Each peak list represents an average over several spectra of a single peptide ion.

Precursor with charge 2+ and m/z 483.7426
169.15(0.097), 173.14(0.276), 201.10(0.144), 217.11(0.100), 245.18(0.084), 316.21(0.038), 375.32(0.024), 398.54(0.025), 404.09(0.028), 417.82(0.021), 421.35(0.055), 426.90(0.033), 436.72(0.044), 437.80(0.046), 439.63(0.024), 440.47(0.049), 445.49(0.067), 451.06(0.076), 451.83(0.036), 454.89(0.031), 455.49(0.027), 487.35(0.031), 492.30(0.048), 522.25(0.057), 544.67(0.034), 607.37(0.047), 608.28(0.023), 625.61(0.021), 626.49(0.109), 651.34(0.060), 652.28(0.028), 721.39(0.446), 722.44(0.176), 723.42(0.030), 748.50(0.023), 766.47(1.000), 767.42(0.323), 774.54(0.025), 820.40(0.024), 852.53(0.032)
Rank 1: SLDEFVEK (prob. 99%)
Formula: C43H67N9O16 | Stretches of unproven order: S1-L2, V6-E7
Explained peaks: {"173.14": "a2+", "201.10": "b2+", "316.21": "b3+", "375.32": "y3+", "522.25": "y4+", "651.34": "y5+", "652.28": "y5+ iso1", "748.50": "y6-H2O+", "766.47": "y6+", "767.42": "y6+ iso1", "820.40": "b7+"}

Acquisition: Origin (species): Plasmodium falciparum. Fragmentation method: CID. MS2 resolution: low (0.5 m/z tolerance).